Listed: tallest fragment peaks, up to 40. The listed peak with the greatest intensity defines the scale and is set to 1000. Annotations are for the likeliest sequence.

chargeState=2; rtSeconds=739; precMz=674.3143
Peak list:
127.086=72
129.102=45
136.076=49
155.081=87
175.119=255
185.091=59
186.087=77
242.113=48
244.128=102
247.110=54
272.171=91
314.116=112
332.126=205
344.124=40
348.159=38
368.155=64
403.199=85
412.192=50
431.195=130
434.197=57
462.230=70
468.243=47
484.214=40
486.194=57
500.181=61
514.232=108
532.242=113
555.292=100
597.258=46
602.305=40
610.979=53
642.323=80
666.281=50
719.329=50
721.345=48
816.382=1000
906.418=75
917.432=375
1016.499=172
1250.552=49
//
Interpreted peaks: 175.119 = y1, 462.230 = y4, 719.329 = y7, 816.382 = y8, 917.432 = y9, 1016.499 = y10, 185.091 = b2, 332.126 = b3, 431.195 = b4, 532.242 = b5, 314.116 = b3-H2O, 468.243 = b5-CH4SO, 514.232 = b5-H2O, 403.199 = a4, 127.086 = internal PG-CO, 155.081 = internal PG, 247.110 = internal M[+15.9949]V, 348.159 = internal M[+15.9949]VT
Interpretation: PSM[+15.9949]VTPGAEATDR
Confidence: high, 99%
Modifications: oxidation on M3
Formula: C54H90N16O22S
Theoretical neutral mass: 1346.6136 Da
Matched intensity: 70%
Backbone bonds with an ion: 7 of 12
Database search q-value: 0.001
Order taken from the database: P1-S2, G7-E9, A10-D12

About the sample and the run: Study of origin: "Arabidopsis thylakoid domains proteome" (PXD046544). Sample from Arabidopsis thaliana. Thylakoids from rosettes solubilised with digitonin, fractions pelleted by differential centrifugation; short SDS-PAGE, in-gel trypsin digestion; C18 nanoLC 60 min gradient, Q Exactive HF data-dependent MS/MS, iRT peptides spiked. Conditions of this sample: strain: Col-0; genotype: wild type; material: thylakoid grana fraction. Cleaved with trypsin. Peptides were fragmented with HCD.